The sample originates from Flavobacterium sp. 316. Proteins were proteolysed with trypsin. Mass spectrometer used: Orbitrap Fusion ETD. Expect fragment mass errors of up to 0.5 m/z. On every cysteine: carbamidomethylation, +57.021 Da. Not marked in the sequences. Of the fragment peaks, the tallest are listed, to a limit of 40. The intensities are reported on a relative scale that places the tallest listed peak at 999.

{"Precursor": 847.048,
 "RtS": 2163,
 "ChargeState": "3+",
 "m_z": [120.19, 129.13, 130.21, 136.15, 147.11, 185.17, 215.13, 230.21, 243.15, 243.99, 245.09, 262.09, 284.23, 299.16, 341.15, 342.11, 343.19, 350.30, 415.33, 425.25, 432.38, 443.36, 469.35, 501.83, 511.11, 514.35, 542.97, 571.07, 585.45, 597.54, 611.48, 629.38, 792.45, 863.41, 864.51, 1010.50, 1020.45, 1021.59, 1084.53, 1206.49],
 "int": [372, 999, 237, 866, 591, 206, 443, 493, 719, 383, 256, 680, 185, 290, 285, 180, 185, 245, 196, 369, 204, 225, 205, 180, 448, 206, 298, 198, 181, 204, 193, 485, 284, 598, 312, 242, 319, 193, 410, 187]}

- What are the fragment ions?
  y1 +K = 147.11; y2 +D = 262.09; y3 +Y = 425.25; y5^2+ +TA = 299.16; y22^2+ = 1206.49; b3 +KGG = 243.15; b5 +SI = 443.36; b6 +A = 514.35; b7 +D = 629.38; b8 +Y = 792.45; b9 +A = 863.41; b9^2+ = 432.38; b10 +F = 1010.50; y1-H2O = 129.13; b12-H2O^2+ = 611.48; a3 = 215.13; a5 = 415.33; F immonium = 120.19; Y immonium = 136.15; b9 isotope = 864.51

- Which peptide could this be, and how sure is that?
  KGGSIADYAFNDSDPEKM(ox)TAYDK, 0.99

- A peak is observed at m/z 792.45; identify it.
  At m/z 792.45 the ion is b8, which denotes the first 8 residues (KGGSIADY), charge 1+.

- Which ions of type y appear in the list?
  y1, y2, y3, y5 and y22.

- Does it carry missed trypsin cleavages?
  The missed-cleavage count is 2, with no cut after K1 and K17.

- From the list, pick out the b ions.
  b3, b5, b6, b7, b8, b9 and b10.